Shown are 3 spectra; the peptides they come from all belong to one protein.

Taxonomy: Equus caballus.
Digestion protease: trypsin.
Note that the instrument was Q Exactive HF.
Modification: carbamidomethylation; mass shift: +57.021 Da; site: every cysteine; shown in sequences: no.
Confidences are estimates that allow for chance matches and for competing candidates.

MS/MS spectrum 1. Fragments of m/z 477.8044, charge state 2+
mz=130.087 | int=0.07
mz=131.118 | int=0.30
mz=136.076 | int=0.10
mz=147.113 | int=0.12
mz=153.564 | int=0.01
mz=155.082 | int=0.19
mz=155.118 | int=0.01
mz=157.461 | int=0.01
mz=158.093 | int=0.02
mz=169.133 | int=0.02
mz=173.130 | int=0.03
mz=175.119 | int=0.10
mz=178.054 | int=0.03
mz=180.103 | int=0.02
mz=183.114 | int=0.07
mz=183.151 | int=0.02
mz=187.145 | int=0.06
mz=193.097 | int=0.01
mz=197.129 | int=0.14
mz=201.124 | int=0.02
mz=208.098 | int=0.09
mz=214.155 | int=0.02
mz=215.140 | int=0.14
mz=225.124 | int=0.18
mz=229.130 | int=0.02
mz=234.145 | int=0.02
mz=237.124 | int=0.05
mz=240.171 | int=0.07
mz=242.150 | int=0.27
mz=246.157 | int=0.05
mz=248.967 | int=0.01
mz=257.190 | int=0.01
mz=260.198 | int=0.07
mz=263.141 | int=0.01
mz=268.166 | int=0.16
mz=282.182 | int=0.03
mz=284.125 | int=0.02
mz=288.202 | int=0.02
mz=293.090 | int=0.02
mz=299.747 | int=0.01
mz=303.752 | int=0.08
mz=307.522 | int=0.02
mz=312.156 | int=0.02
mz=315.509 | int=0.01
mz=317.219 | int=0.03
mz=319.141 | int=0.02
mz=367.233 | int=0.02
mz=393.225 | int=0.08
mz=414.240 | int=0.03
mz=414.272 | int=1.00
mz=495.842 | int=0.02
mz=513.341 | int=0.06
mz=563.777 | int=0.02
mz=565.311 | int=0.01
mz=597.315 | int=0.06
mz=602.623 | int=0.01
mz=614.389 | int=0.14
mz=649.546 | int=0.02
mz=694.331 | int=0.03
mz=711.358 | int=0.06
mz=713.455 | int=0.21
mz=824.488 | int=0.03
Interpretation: LQVTVPGIK (very high, 99%)
Labelled peaks: {"y1-17": 130.087, "y1": 147.113, "PG internal": 155.082, "VP-28 internal": 169.133, "VT-28 internal": 173.130, "VT-18 internal": 183.114, "VP internal": 197.129, "VT internal": 201.124, "a2": 214.155, "b2-17": 225.124, "b2": 242.150, "y2": 260.198, "PGI internal": 268.166, "y3": 317.219, "VPGI internal": 367.233, "y4": 414.272, "y5": 513.341, "y6": 614.389, "y7": 713.455, "y8-17": 824.488}

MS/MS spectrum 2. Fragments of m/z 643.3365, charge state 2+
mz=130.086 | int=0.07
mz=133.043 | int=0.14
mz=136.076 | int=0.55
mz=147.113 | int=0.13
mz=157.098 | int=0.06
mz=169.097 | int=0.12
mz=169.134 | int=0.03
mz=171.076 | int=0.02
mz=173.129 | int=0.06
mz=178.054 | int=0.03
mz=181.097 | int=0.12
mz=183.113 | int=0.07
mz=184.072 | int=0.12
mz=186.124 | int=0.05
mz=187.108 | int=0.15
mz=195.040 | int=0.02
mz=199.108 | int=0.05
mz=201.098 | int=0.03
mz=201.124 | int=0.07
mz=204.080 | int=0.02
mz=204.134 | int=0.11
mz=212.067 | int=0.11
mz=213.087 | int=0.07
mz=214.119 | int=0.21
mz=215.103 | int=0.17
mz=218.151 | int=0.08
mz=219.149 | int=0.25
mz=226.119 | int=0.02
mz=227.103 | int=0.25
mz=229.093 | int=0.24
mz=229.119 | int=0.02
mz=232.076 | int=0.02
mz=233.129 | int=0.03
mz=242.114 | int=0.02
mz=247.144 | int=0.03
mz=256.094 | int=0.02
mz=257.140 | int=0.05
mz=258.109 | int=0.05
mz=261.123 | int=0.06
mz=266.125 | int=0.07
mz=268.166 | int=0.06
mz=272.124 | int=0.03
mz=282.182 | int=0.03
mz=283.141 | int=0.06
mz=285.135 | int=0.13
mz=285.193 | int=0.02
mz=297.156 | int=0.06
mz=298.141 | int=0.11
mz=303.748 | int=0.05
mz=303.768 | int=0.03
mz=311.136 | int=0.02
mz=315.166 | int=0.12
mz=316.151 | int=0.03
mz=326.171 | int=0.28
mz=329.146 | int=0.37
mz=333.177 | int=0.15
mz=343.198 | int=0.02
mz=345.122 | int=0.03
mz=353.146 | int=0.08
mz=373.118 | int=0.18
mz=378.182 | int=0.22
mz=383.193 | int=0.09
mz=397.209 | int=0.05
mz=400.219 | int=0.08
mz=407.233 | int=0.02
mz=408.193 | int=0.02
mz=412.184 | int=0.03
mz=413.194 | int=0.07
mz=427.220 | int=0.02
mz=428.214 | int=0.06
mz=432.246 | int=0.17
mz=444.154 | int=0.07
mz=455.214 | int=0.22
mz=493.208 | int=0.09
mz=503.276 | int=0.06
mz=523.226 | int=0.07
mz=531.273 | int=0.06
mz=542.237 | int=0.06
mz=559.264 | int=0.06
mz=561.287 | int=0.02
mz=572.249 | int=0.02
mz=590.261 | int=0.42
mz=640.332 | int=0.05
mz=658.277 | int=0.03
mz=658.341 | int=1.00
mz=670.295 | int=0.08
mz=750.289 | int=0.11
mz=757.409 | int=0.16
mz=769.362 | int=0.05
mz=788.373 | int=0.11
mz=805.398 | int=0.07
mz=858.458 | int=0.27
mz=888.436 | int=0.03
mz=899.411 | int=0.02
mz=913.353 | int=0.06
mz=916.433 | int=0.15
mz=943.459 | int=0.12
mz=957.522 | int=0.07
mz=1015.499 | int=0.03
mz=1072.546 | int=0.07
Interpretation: GGVDVTVPEVEGK (very high, 99%)
Labelled peaks: {"y1-17": 130.086, "y1": 147.113, "a3": 186.124, "y2-17": 187.108, "y2": 204.134, "b3": 214.119, "GVD internal": 272.124, "b4-18": 311.136, "y3-18": 315.166, "y3-17": 316.151, "VPE internal": 326.171, "b4": 329.146, "y3": 333.177, "a5": 400.219, "TVPE internal": 427.220, "b5": 428.214, "y4": 432.246, "PEVE internal": 455.214, "y5": 561.287, "y6-18": 640.332, "y6": 658.341, "y7": 757.409, "y8": 858.458, "y9": 957.522, "y10": 1072.546}
Likely also present: FVFHQEQVYCPDCAK (3+, m/z 643.29): y2 218.151, b2 247.144, y3 378.182, y4 493.208, b4 531.273, y5 590.261, y6 750.289, b6 788.373, y7 913.353, b7 916.433, b8 1015.499

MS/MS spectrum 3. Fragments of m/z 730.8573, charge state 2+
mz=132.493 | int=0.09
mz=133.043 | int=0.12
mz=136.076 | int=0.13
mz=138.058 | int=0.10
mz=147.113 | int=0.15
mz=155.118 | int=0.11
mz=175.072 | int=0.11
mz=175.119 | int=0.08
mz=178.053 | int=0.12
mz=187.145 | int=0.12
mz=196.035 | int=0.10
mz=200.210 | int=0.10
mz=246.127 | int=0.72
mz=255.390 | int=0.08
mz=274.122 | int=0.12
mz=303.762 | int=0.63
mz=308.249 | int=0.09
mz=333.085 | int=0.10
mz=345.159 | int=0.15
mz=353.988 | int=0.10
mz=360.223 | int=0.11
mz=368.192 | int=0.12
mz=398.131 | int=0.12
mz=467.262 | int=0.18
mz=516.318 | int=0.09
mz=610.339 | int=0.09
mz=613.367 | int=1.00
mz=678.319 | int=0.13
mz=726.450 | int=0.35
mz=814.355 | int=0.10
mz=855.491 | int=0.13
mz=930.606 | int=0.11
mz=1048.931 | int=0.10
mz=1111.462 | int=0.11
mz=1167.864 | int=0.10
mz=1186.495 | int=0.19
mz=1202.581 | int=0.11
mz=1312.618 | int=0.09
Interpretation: SSGCDVELPGVNVK (very high, 99%)
Labelled peaks: {"immonium C(cam)": 133.043, "y1": 147.113, "b2": 175.072, "GCD internal": 333.085, "y3": 360.223, "PGVN internal": 368.192, "PGVNV internal": 467.262, "y5": 516.318, "y6": 613.367, "y7": 726.450, "y8": 855.491}

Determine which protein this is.
AHNAK nucleoprotein (AHNAK, A0A3Q2HJF2).